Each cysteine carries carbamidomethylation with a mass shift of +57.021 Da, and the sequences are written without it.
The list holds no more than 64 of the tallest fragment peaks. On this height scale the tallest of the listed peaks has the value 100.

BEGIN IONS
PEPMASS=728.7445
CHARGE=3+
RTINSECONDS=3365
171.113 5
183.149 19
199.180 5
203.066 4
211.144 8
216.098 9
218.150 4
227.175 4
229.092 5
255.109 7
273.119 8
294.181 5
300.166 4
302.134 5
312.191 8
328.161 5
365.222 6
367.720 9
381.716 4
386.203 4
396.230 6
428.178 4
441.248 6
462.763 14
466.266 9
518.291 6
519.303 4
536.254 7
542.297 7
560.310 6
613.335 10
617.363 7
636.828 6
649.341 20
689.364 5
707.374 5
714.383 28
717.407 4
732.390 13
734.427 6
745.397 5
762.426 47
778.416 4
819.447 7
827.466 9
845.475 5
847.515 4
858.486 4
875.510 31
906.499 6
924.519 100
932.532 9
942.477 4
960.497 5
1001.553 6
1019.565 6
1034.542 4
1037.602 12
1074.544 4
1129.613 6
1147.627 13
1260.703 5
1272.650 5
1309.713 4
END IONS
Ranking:
#1 GVQHNLLIGSQLPITFTFAK: very high
Chemical formula: C102H162N26O27
Precursor mass error: +0.6 ppm
Bond coverage: 14 of 19
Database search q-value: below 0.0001
From protein: Lipoprotein (FRAAL6527, Q0RBN4)
Position in protein: 164-183
Species: Frankia alni
Observed mass: 2183.212 Da
Stretches of unproven order: G1-N5, A19-K20
Peak annotations: 171.113 -> int IG, 183.149 -> int LP-CO, 199.180 -> int LL-CO, 211.144 -> int LP, 216.098 -> int SQ, 218.150 -> y2, 227.175 -> int LL, 255.109 -> int GSQ-H2O, 273.119 -> int GSQ, 294.181 -> int PIT-H2O, 312.191 -> int PIT, 365.222 -> y3, 381.716 -> b7++, 386.203 -> int IGSQ, 462.763 -> y8++, 466.266 -> y4, 519.303 -> y9++, 536.254 -> b5, 560.310 -> int PITFT, 613.335 -> y5, 649.341 -> b6, 707.374 -> int PITFTF, 714.383 -> y6, 734.427 -> a7, 745.397 -> b7-NH3, 762.426 -> b7, 827.466 -> y7, 847.515 -> a8, 858.486 -> b8-NH3, 875.510 -> b8, 924.519 -> y8, 932.532 -> b9, 1001.553 -> b10-H2O, 1019.565 -> b10, 1037.602 -> y9, 1129.613 -> b11-H2O, 1147.627 -> b11, 1260.703 -> b12, 1309.713 -> y12

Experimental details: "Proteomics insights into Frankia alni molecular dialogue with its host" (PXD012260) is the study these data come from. The sample is from Frankia alni ACN14a. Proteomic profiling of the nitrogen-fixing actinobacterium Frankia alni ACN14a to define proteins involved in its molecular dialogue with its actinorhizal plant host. Sample details: strain: ACN14a. Proteolytic enzyme: trypsin. Source instrument: Q Exactive.